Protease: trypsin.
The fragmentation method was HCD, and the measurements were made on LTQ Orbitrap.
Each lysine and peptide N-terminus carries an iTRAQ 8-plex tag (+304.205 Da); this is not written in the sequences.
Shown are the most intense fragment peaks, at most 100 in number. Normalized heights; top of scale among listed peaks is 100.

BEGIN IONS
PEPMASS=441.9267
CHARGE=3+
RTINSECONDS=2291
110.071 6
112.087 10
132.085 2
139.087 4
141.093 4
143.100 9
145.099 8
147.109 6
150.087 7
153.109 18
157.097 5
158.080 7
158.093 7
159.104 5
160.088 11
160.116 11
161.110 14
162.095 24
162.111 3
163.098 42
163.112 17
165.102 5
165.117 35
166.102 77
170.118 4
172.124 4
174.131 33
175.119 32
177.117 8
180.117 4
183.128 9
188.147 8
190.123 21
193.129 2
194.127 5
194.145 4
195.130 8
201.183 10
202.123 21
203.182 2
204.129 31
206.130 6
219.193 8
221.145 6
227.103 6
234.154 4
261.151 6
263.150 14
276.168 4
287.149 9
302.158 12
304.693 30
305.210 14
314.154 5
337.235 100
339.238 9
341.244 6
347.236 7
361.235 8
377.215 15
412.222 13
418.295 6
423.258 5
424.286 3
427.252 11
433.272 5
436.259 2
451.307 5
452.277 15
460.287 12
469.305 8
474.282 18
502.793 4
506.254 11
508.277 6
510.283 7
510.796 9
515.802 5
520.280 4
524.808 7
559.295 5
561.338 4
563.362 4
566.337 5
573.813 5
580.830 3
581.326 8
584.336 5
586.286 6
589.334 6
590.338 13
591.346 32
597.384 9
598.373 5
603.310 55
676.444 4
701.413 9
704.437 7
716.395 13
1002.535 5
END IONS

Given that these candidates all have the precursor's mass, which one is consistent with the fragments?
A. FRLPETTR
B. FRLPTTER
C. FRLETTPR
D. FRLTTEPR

A

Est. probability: 0.99
Explained peaks: 175.119 [y1], 276.168 [y2], 377.215 [y3], 506.254 [y4], 603.310 [y5], 302.158 [y5²⁺], 716.395 [y6], 452.277 [b1], 304.693 [b2²⁺], 361.235 [b3²⁺], 474.282 [b5²⁺], 524.808 [b6²⁺], 158.093 [y1-NH3], 586.286 [y5-NH3], 591.346 [b2-NH3], 704.437 [b3-NH3], 515.802 [b6-H2O²⁺], 566.337 [b7-H2O²⁺], 424.286 [a1], 436.259 [p-NH3³⁺], 112.087 [immonium R-NH3], 305.210 [intact tag]